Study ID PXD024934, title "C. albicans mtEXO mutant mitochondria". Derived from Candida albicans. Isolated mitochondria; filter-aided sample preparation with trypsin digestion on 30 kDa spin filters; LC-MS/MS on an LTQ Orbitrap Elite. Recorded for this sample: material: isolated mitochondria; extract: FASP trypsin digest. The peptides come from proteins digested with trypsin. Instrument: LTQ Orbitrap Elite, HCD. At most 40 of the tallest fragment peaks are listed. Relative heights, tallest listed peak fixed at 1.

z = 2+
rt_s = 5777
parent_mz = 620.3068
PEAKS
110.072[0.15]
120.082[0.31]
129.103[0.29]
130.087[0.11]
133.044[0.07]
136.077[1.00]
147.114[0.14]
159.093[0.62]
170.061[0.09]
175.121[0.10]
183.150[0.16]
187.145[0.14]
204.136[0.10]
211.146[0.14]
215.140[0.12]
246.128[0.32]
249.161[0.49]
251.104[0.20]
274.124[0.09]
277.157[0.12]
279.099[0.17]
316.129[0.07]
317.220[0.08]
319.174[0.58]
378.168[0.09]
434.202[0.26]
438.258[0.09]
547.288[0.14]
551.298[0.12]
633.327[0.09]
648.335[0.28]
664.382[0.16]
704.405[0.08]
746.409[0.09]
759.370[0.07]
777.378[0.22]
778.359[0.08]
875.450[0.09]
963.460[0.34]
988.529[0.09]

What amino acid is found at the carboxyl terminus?
Arginine, i.e. R.

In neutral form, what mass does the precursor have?
The neutral mass is 1238.599 Da, from (m/z − 1.00728) × 2.

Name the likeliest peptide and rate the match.
YLWETLN[Deamidated]SGR (confidence 99%)

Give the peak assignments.
136.077 Y immonium, 159.093 W immonium, 175.121 y1, 187.145 TL-CO internal, 215.140 TL internal, 249.161 a2, 277.157 b2, 316.129 WE internal, 319.174 y3, 434.202 y4, 547.288 y5, 648.335 y6, 759.370 y7-H2O, 777.378 y7, 963.460 y8